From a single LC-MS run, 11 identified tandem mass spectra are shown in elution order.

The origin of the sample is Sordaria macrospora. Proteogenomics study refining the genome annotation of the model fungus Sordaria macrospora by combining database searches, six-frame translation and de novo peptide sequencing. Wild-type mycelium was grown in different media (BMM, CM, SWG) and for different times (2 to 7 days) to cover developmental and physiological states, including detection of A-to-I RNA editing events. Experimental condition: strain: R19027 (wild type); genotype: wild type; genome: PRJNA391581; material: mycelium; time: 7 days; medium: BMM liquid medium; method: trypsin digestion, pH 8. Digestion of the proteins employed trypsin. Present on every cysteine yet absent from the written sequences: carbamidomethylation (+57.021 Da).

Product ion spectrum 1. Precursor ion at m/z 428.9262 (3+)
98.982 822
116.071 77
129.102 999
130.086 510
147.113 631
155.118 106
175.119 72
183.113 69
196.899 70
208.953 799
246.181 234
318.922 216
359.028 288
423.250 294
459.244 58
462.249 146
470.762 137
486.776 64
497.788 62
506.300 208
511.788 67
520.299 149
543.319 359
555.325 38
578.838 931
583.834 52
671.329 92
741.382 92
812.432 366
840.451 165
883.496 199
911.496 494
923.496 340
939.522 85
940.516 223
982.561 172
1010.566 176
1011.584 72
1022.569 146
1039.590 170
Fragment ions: [(147.113, "y1 +K"), (246.181, "y2 +V"), (486.776, "y9^2"), (543.319, "y10^2 +L"), (578.838, "y11^2 +A"), (883.496, "b8"), (940.516, "b9 +G"), (470.762, "b9^2"), (1039.590, "b10 +V"), (520.299, "b10^2"), (129.102, "y1-H2O"), (130.086, "y1-NH3"), (183.113, "b2-NH3"), (923.496, "b9-NH3"), (462.249, "b9-NH3^2"), (1022.569, "b10-NH3"), (511.788, "b10-NH3^2"), (423.250, "precursor-NH3^3")]
Possible identities:
  KALVRDEAGVVK: 99%
Precursor error: +0.5 ppm; Bond coverage: 7 of 11; Protein: very-long-chain enoyl-CoA reductase (SMACR_04071, A0A8S8ZID6)

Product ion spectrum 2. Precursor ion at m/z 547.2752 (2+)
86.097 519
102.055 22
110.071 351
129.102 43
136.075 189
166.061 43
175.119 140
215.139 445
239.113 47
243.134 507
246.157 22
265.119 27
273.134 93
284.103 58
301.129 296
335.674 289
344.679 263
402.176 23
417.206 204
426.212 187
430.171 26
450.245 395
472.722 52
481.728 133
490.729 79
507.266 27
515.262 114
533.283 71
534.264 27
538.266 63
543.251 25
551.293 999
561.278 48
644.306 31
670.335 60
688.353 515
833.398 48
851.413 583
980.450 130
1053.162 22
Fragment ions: [(175.119, "y1 +R"), (246.157, "y2 +A"), (450.245, "y4 +GF"), (551.293, "y5 +T"), (688.353, "y6 +H"), (344.679, "y6^2"), (851.413, "y7 +Y"), (426.212, "y7^2"), (980.450, "y8 +E"), (490.729, "y8^2"), (243.134, "b2 +IE"), (543.251, "b4 +YH"), (644.306, "b5 +T"), (533.283, "y5-H2O"), (534.264, "y5-NH3"), (670.335, "y6-H2O"), (335.674, "y6-H2O^2"), (833.398, "y7-H2O"), (417.206, "y7-H2O^2"), (481.728, "y8-H2O^2"), (215.139, "a2"), (515.262, "a4"), (538.266, "precursor-H2O^2"), (239.113, "internal HT"), (273.134, "internal YH-CO"), (301.129, "internal YH"), (402.176, "internal YHT"), (430.171, "internal EYH"), (86.097, "L/I immonium"), (102.055, "E immonium"), (110.071, "H immonium"), (136.075, "Y immonium")]
Possible identities:
  IEYHTGFAR: 99%
Precursor error: +0.6 ppm; Bond coverage: 7 of 8; Protein: leucine--tRNA ligase (SMACR_08166, A0A8S8ZKG9)

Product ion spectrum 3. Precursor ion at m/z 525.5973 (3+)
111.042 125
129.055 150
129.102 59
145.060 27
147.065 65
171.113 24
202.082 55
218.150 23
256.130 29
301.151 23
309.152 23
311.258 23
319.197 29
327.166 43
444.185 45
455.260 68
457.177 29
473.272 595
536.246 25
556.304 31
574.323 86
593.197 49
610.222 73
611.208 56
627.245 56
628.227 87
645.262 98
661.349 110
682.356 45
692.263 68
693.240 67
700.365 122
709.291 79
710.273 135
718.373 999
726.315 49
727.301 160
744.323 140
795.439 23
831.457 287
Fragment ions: [(218.150, "y2 +AK"), (319.197, "y3 +T"), (473.272, "y5 +PG"), (574.323, "y6 +T"), (661.349, "y7 +S"), (718.373, "y8 +G"), (831.457, "y9 +L"), (145.060, "b2 +GS"), (444.185, "b5 +NNA"), (645.262, "b7 +SN"), (744.323, "b8 +V"), (129.102, "y1-H2O"), (455.260, "y5-H2O"), (556.304, "y6-H2O"), (700.365, "y8-H2O"), (627.245, "b7-H2O"), (628.227, "b7-NH3"), (726.315, "b8-H2O"), (727.301, "b8-NH3"), (171.113, "internal LG"), (202.082, "internal SN"), (256.130, "internal TPG"), (301.151, "internal SNV"), (327.166, "internal PGTA")]
Possible identities:
  GSNNASNVLGSTPGTAK: 99%
Precursor error: +0.3 ppm; Bond coverage: 10 of 16; Protein: Uncharacterized protein (SMACR_00073, A0A8S8ZF66)

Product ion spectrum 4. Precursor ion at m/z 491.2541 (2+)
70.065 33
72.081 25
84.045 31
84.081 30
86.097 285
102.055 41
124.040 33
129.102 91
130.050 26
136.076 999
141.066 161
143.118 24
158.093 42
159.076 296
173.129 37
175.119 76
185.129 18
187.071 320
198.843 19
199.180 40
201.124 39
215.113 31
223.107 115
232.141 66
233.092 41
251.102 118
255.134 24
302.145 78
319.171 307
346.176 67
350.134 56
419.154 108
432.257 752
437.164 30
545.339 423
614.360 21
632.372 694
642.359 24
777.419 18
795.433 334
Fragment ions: [(175.119, "y1 +R"), (232.141, "y2 +G"), (319.171, "y3 +S"), (432.257, "y4 +I"), (545.339, "y5 +I"), (632.372, "y6 +S"), (795.433, "y7 +Y"), (187.071, "b2 +GE"), (350.134, "b3 +Y"), (437.164, "b4 +S"), (158.093, "y1-NH3"), (215.113, "y2-NH3"), (302.145, "y3-NH3"), (614.360, "y6-H2O"), (777.419, "y7-H2O"), (419.154, "b4-H2O"), (159.076, "a2"), (173.129, "internal SI-CO"), (201.124, "internal SI"), (223.107, "internal YS-CO"), (233.092, "internal YS-H2O"), (251.102, "internal YS"), (84.045, "E-H2O immonium"), (86.097, "L/I immonium"), (102.055, "E immonium"), (136.076, "Y immonium")]
Possible identities:
  GEYSIISGR: 99%
Precursor error: +1.0 ppm; Bond coverage: 7 of 8; Protein: Anaphase-promoting complex subunit 4-like WD40 domain-containing protein (SMACR_06119, A0A8S8ZWC2)

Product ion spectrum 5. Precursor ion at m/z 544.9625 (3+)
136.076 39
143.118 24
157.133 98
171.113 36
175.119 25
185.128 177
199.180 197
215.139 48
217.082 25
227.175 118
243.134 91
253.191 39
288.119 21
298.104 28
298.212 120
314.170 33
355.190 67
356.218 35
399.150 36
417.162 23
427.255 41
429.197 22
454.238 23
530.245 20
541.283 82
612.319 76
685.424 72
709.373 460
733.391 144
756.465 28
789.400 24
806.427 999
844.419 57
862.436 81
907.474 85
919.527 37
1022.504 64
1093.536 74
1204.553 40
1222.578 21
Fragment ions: [(175.119, "y1 +R"), (541.283, "y5"), (612.319, "y6 +A"), (709.373, "y7 +P"), (355.190, "y7^2"), (806.427, "y8 +P"), (907.474, "y9 +T"), (454.238, "y9^2"), (1022.504, "y10 +D"), (1093.536, "y11 +A"), (1222.578, "y12 +E"), (185.128, "b2 +LA"), (298.212, "b3 +I"), (789.400, "y8-NH3"), (157.133, "a2"), (199.180, "internal IL-CO"), (215.139, "internal LE-CO"), (217.082, "internal DT"), (227.175, "internal IL"), (243.134, "internal LE"), (288.119, "internal ADT"), (314.170, "internal LEA"), (356.218, "internal ILE"), (417.162, "internal EADT"), (427.255, "internal AILE"), (429.197, "internal LEAD")]
Possible identities:
  LAILEADTPPAGTHAR: 99%
Precursor error: +1.6 ppm; Bond coverage: 11 of 15; Protein: Glutamine amidotransferase domain-containing protein (SMACR_01038, A0A8S8ZRX7)

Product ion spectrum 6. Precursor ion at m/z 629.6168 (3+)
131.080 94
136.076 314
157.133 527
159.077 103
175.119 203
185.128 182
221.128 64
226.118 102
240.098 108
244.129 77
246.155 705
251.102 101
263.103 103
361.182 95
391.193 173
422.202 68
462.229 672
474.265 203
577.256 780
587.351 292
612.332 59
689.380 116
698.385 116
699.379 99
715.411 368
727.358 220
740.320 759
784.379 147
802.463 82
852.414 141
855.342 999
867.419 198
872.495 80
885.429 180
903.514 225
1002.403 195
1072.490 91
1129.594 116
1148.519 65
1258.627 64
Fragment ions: [(175.119, "y1 +R"), (391.193, "y3 +SE"), (462.229, "y4 +A"), (577.256, "y5 +D"), (740.320, "y6 +Y"), (855.342, "y7 +D"), (1002.403, "y8 +F"), (159.077, "b2 +GT"), (612.332, "b6"), (727.358, "b7 +D"), (784.379, "b8 +G"), (885.429, "b9 +T"), (867.419, "b9-H2O"), (131.080, "a2"), (244.129, "internal DK"), (263.103, "internal FD"), (136.076, "Y immonium")]
Possible identities:
  GTDKPLDGTFDYDASER: 99%
Precursor error: -2.3 ppm; Bond coverage: 11 of 16; Protein: Ubiquitin carboxyl-terminal hydrolase (SMACR_02561, A0A8S8ZF61)

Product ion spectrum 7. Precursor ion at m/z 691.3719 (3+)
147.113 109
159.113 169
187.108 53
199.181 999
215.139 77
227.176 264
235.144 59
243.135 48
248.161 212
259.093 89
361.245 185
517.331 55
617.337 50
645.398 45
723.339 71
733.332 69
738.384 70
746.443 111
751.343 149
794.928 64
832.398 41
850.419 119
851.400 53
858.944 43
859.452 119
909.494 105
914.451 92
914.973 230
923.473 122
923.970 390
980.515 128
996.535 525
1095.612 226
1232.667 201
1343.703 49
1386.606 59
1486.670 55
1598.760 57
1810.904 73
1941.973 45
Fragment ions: [(147.113, "y1 +K"), (248.161, "y2 +T"), (361.245, "y3 +L"), (517.331, "y5 +GV"), (645.398, "y6 +Q"), (746.443, "y7 +T"), (909.494, "y8 +Y"), (996.535, "y9 +S"), (1095.612, "y10 +V"), (1232.667, "y11 +H"), (858.944, "y15^2"), (923.473, "y16^2 +E"), (227.176, "b2 +II"), (1343.703, "y12-NH3"), (1941.973, "y17-NH3"), (199.181, "a2"), (159.113, "internal VS-CO"), (187.108, "internal VS"), (215.139, "internal LT"), (243.135, "internal IE"), (259.093, "internal EE")]
Possible identities:
  IIEELNQHVSYTQGVLTK: 99%
Precursor error: -0.5 ppm; Bond coverage: 12 of 17; Protein: Translin (SMACR_06546, A0A8S8ZUJ5)

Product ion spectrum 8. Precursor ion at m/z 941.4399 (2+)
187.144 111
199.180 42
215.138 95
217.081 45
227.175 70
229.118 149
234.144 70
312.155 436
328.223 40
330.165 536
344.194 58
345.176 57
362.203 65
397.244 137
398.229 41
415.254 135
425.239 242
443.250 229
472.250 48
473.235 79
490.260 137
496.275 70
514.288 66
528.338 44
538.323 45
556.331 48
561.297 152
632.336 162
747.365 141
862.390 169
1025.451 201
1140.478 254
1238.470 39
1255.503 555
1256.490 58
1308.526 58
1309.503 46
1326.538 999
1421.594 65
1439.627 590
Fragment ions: [(234.144, "y2 +SK"), (362.203, "y3 +Q"), (490.260, "y4 +Q"), (561.297, "y5 +A"), (632.336, "y6 +A"), (747.365, "y7 +D"), (862.390, "y8 +D"), (1025.451, "y9 +Y"), (1140.478, "y10 +D"), (1255.503, "y11 +D"), (1326.538, "y12 +A"), (1439.627, "y13 +L"), (229.118, "b2 +LD"), (330.165, "b3 +T"), (443.250, "b4 +I"), (556.331, "b5 +L"), (344.194, "y3-H2O"), (345.176, "y3-NH3"), (472.250, "y4-H2O"), (473.235, "y4-NH3"), (1238.470, "y11-NH3"), (1308.526, "y12-H2O"), (1309.503, "y12-NH3"), (312.155, "b3-H2O"), (425.239, "b4-H2O"), (538.323, "b5-H2O"), (415.254, "a4"), (528.338, "a5"), (187.144, "internal TI-CO"), (199.180, "internal IL-CO"), (215.138, "internal TI"), (217.081, "internal DT"), (227.175, "internal IL"), (328.223, "internal TIL")]
Possible identities:
  LDTILADDYDDAAQQSK: 99%
Precursor error: +0.7 ppm; Bond coverage: 14 of 16; Protein: TATA element modulatory factor 1 TATA binding domain-containing protein (SMACR_00482, A0A8S9A1P1)

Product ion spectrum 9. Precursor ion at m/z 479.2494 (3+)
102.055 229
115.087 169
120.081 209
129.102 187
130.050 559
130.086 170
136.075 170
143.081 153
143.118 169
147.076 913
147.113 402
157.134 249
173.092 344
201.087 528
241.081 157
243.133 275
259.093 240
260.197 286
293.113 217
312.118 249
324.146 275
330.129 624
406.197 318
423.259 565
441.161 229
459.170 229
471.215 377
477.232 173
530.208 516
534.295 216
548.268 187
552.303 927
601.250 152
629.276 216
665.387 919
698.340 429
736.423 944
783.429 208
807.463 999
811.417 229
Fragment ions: [(147.113, "y1 +K"), (260.197, "y2 +I"), (423.259, "y3 +Y"), (552.303, "y4 +E"), (665.387, "y5 +I"), (736.423, "y6 +A"), (807.463, "y7 +A"), (201.087, "b2 +AE"), (330.129, "b3 +E"), (459.170, "b4 +E"), (530.208, "b5 +A"), (629.276, "b6 +V"), (129.102, "y1-H2O"), (130.086, "y1-NH3"), (534.295, "y4-H2O"), (312.118, "b3-H2O"), (441.161, "b4-H2O"), (173.092, "a2"), (115.087, "internal AA-CO"), (143.081, "internal AA"), (241.081, "internal EE-H2O"), (243.133, "internal IE"), (259.093, "internal EE"), (293.113, "internal EY"), (406.197, "internal IEY"), (477.232, "internal AIEY"), (102.055, "E immonium"), (136.075, "Y immonium")]
Possible identities:
  AEEEAVAAIEYIK: 99%
Precursor error: +1.5 ppm; Bond coverage: 11 of 12; Protein: Dihydrolipoyl dehydrogenase (SMACR_08297, A0A8S8ZJB7)

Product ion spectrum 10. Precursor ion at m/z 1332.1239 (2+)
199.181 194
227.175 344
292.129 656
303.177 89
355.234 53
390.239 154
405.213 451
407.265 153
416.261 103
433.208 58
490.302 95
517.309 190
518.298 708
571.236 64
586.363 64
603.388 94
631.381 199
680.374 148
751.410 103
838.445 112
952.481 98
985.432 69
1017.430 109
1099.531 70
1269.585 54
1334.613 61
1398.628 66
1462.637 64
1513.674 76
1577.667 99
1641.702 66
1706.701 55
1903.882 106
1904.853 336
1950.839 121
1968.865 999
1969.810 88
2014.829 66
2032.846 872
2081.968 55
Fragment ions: [(303.177, "y2 +QR"), (416.261, "y3 +L"), (517.309, "y4 +T"), (680.374, "y5 +Y"), (751.410, "y6 +A"), (838.445, "y7 +S"), (952.481, "y8 +N"), (1099.531, "y9 +M(+15.99)"), (1462.637, "y12 +ESM(+15.99)"), (1577.667, "y13 +D"), (2032.846, "y17"), (227.175, "b2 +II"), (390.239, "b3 +Y"), (518.298, "b4 +Q"), (631.381, "b5 +I"), (1269.585, "y11-CH4SO"), (1398.628, "y12-CH4SO"), (1968.865, "y17-CH4SO"), (2014.829, "y17-H2O"), (199.181, "a2"), (490.302, "a4"), (603.388, "a5"), (292.129, "internal YQ"), (405.213, "internal IYQ"), (571.236, "internal PTEQD")]
Possible identities:
  IIYQIPTEQDESM(+15.99)M(+15.99)NSAYTLQR: 99%
Precursor error: +2.9 ppm; Bond coverage: 14 of 21; Protein: ubiquitinyl hydrolase 1 (SMACR_02643, A0A8S9A397)

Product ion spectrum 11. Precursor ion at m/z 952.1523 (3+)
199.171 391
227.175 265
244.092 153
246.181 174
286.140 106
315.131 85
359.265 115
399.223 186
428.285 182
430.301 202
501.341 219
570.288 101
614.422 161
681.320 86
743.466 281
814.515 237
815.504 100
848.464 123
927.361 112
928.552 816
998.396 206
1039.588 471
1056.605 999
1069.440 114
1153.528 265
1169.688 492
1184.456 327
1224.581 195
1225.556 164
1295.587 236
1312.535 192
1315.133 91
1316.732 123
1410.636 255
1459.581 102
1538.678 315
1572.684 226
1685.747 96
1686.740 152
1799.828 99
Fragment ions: [(246.181, "y2 +VK"), (359.265, "y3 +I"), (430.301, "y4 +A"), (501.341, "y5 +A"), (614.422, "y6 +L"), (743.466, "y7 +E"), (928.552, "y9 +NA"), (1056.605, "y10 +Q"), (1169.688, "y11 +I"), (227.175, "b2 +II"), (399.223, "b4 +GD"), (1153.528, "b11"), (1224.581, "b12 +A"), (1410.636, "b14 +AD"), (1538.678, "b15 +Q"), (1685.747, "b16 +F"), (1039.588, "y10-NH3"), (244.092, "internal DQ"), (286.140, "internal IGD"), (315.131, "internal ADQ"), (1686.740, "b16 iso1")]
Possible identities:
  IIGDICSDHAAAADQFIQNAELAAIVK: 99%
Precursor error: +0.7 ppm; Bond coverage: 15 of 26; Protein: Aspartokinase (SMACR_04468, A0A8S8ZZG5)